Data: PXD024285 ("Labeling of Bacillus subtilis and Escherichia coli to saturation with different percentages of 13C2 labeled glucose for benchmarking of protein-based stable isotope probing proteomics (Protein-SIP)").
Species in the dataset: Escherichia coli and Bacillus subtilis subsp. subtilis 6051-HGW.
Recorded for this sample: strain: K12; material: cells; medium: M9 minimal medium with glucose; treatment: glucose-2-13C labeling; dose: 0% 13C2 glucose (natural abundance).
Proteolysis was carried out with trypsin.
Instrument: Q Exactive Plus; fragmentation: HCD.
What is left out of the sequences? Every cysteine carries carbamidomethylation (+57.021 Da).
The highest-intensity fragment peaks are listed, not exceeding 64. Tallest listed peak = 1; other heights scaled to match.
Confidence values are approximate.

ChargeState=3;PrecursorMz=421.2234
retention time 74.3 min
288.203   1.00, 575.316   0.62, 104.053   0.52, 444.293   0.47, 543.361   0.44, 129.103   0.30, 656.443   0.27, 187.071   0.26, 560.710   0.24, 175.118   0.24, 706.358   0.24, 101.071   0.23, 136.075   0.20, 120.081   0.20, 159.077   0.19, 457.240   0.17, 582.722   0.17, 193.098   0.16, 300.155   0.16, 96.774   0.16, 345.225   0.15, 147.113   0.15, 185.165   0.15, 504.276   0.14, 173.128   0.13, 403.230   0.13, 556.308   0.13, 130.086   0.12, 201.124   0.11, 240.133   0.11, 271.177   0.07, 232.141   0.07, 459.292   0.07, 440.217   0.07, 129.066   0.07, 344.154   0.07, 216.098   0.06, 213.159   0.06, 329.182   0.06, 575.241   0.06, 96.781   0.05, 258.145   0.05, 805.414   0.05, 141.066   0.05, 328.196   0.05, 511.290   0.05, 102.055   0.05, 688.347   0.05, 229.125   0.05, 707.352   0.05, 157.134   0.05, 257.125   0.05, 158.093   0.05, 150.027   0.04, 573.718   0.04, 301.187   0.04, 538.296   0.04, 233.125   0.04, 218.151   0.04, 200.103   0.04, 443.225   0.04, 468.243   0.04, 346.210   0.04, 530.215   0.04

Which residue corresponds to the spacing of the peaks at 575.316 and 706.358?
The step is 131.042; methionine (M) has residue mass 131.040 and matches it.

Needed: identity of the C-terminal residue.
Arginine [R].

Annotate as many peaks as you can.
y1 +R 175.118 | y2 +L 288.203 | y3 +D 403.230 | y4 +T 504.276 | y5 +A 575.316 | y6 +M 706.358 | y7 +V 805.414 | b2 +LS 201.124 | b3 +G 258.145 | b4 +A 329.182 | b5 +Q 457.240 | b6 +V 556.308 | y1-NH3 158.093 | y2-NH3 271.177 | y6-H2O 688.347 | b3-H2O 240.133 | b5-NH3 440.217 | b6-H2O 538.296 | a2 173.128 | a4 301.187 | int GA 129.066 | int AQ 200.103 | int SGA 216.098 | int GAQ 257.125 | int SGAQ 344.154 | immonium Q 101.071 | immonium M 104.053

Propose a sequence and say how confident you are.
LSGAQVMATDLR - 99%
Looks chimeric with: GELVVLGR (2+, m/z 421.76): b2 187.071 | y2 232.141 | b3 300.155 | y3 345.225 | y4 444.293 | y5 543.361 | y6 656.443